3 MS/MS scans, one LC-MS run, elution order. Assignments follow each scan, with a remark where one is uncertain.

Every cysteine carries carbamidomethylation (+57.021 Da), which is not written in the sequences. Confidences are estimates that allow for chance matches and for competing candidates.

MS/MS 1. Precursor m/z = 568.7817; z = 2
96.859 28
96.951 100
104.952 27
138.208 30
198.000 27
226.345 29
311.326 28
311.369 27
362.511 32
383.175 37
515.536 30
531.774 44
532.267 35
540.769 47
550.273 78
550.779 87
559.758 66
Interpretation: no reliable match

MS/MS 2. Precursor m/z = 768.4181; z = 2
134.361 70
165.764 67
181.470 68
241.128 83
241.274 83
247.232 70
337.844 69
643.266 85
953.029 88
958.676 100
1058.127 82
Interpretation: no peptide assigned

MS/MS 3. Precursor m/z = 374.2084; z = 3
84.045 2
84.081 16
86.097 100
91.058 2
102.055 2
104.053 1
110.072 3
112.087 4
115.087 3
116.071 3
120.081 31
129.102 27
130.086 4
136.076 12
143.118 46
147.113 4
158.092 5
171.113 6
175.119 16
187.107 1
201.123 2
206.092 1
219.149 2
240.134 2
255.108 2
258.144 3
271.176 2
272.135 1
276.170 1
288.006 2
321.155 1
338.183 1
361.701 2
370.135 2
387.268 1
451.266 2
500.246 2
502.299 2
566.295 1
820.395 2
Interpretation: GLIDRDLYR
Estimated confidence: 0.95
Next best: none close
Ion assignments: 86.10 is immonium L/I; 112.09 is immonium R-NH3; 136.08 is immonium Y; 143.12 is a2+; 158.09 is y1-NH3+; 171.11 is b2+; 175.12 is y1+; 272.14 is int. DR; 321.16 is y2-NH3+; 338.18 is y2+; 361.70 is y5++; 451.27 is y3+; 500.25 is int. IDRD; 566.30 is y4+; 820.40 is y6-NH3+

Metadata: The enzyme used for digestion was trypsin. The spectra were recorded with HCD fragmentation.